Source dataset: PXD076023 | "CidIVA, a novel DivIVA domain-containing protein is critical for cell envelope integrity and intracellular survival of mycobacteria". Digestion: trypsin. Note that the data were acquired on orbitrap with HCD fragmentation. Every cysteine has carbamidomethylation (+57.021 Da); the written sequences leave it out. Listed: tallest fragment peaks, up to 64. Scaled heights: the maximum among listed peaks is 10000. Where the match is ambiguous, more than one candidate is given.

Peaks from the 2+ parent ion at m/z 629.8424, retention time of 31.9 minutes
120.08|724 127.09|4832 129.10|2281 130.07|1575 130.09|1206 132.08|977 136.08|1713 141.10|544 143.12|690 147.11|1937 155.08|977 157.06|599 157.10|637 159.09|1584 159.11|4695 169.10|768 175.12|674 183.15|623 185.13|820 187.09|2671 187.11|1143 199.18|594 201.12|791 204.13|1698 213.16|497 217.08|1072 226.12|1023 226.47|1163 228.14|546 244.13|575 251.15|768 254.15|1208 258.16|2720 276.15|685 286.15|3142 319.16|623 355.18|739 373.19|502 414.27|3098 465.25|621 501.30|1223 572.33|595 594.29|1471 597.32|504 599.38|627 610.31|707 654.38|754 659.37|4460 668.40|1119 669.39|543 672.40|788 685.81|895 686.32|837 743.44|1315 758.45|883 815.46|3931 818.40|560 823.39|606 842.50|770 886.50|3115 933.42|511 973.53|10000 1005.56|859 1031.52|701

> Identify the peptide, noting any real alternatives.
VWSAGVSASPLGK, probability 99%

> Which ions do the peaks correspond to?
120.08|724 [?] 127.09|4832 [?] 129.10|2281 [y1-18] 130.07|1575 [?] 130.09|1206 [y1-17] 132.08|977 [?] 136.08|1713 [?] 141.10|544 [?] 143.12|690 [?] 147.11|1937 [y1] 155.08|977 [?] 157.06|599 [?] 157.10|637 [int GV] 159.09|1584 [W immonium] 159.11|4695 [?] 169.10|768 [?] 175.12|674 [?] 183.15|623 [?] 185.13|820 [?] 187.09|2671 [?] 187.11|1143 [y2-17] 199.18|594 [?] 201.12|791 [?] 204.13|1698 [y2] 213.16|497 [?] 217.08|1072 [?] 226.12|1023 [?] 226.47|1163 [?] 228.14|546 [int AGV] 244.13|575 [?] 251.15|768 [?] 254.15|1208 [?] 258.16|2720 [a2] 276.15|685 [?] 286.15|3142 [b2] 319.16|623 [?] 355.18|739 [b3-18] 373.19|502 [b3] 414.27|3098 [y4] 465.25|621 [?] 501.30|1223 [y5] 572.33|595 [y6] 594.29|1471 [?] 597.32|504 [?] 599.38|627 [?] 610.31|707 [?] 654.38|754 [?] 659.37|4460 [y7] 668.40|1119 [?] 669.39|543 [?] 672.40|788 [?] 685.81|895 [?] 686.32|837 [?] 743.44|1315 [?] 758.45|883 [y8] 815.46|3931 [y9] 818.40|560 [?] 823.39|606 [?] 842.50|770 [?] 886.50|3115 [y10] 933.42|511 [?] 973.53|10000 [y11] 1005.56|859 [?] 1031.52|701 [?]

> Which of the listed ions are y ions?
y1, y2, y4, y5, y6, y7, y8, y9, y10 and y11.

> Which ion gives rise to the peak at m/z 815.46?
The signal at m/z 815.46 is annotated y9: the last 9 residues (GVSASPLGK), charge 1+.

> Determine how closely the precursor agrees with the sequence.
The theoretical m/z is 629.8431, which gives an error of -1.2 ppm.

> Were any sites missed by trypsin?
There are none.